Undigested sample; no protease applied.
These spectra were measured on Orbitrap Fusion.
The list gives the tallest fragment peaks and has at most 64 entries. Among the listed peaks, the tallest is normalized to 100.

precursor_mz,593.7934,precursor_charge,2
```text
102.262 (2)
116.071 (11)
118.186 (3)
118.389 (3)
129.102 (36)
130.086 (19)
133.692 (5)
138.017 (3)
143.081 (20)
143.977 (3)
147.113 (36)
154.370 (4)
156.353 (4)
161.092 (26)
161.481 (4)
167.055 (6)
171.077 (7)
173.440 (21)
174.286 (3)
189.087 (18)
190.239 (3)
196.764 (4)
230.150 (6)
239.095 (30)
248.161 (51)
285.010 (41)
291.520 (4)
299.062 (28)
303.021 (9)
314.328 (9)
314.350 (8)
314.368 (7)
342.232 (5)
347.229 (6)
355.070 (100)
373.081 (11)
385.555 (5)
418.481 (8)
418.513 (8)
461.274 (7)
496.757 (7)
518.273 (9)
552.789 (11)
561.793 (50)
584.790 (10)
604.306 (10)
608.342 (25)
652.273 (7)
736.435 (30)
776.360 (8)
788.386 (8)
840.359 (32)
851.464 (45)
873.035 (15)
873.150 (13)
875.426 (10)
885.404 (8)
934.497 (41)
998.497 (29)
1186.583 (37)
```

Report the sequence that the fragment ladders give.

From precursor m/z 593.7934 and charge 2+, the neutral mass comes to 1185.572 Da.

With water plus a proton (19.018) as the starting point, the y ladder from the C-terminus reads:
y1 147.113: +128.095 = K
y2 248.161: +101.048 = T
y3 347.229: +99.068 = V
y4 461.274: +114.045 = N
y5 608.342: +147.068 = F
y6 736.435: +128.093 = K
y7 851.464: +115.029 = D
y8 998.497: +147.033 = M(+15.99)
Gap between the last y ion and the whole peptide (MH+): 188.08 = a gap that fits S + T (order open)

For the b series, read from the N-terminus and start from a proton (1.007):
b2 189.087: +188.080 = a gap that fits G + M, or S + T (order open)
b 840.359: +651.272 = unidentified residues
Going from the last b ion to the whole peptide (MH+ minus water): 328.21 = unidentified residues

That gives {188.080}M(+15.99)DKFNVTK; these steps do not settle the rest.

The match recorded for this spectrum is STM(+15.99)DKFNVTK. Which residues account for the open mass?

188.080 Da is ST, whose residues add up to 188.080.
Peptide mass: 1185.570 Da (calculated).

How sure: secure, 99%
Annotated peaks: y1+ at 147.113, y2+ at 248.161, y3+ at 347.229, y4+ at 461.274, y5+ at 608.342, y6+ at 736.435, y7+ at 851.464, y8+ at 998.497, b2+ at 189.087, b7+ at 840.359, y1-H2O+ at 129.102, y1-NH3+ at 130.086, y2-H2O+ at 230.150, y8-CH4SO+ at 934.497, b2-H2O+ at 171.077, b7-CH4SO+ at 776.360, b8-CH4SO+ at 875.426, a2+ at 161.092, precursor-CH4SO++ at 561.793, precursor-H2O++ at 584.790, precursor+ at 1186.583